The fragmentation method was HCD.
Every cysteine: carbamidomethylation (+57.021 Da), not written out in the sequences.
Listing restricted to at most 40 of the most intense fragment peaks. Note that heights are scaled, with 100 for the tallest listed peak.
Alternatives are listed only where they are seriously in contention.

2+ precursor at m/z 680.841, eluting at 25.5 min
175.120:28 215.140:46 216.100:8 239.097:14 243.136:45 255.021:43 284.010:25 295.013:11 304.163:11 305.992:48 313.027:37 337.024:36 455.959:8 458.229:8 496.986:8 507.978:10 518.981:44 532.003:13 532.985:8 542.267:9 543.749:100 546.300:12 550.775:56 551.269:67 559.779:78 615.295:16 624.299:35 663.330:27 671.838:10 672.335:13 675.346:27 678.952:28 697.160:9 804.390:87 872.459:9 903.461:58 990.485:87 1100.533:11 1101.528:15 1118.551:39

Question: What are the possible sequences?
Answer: LEQSVEENKER
Confidence: very high

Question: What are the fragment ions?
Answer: 175.120 (y1+); 304.163 (y2+); 546.300 (y4+); 675.346 (y5+); 804.390 (y6+); 903.461 (y7+); 990.485 (y8+); 1118.551 (y9+); 559.779 (y9++); 624.299 (y10++); 243.136 (b2+); 458.229 (b4+); 1100.533 (y9-H2O+); 1101.528 (y9-NH3+); 550.775 (y9-H2O++); 551.269 (y9-NH3++); 615.295 (y10-H2O++); 215.140 (a2+); 671.838 (parent-H2O++); 672.335 (parent-NH3++); 216.100 (QS internal)

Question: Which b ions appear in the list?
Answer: b2 and b4.

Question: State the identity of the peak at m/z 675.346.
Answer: You are looking at y5+ at m/z 675.346, which corresponds to the last 5 residues (ENKER), charge 1+.

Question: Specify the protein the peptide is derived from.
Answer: Neurabin-2 (PPP1R9B, Q96SB3), residues 709 to 719.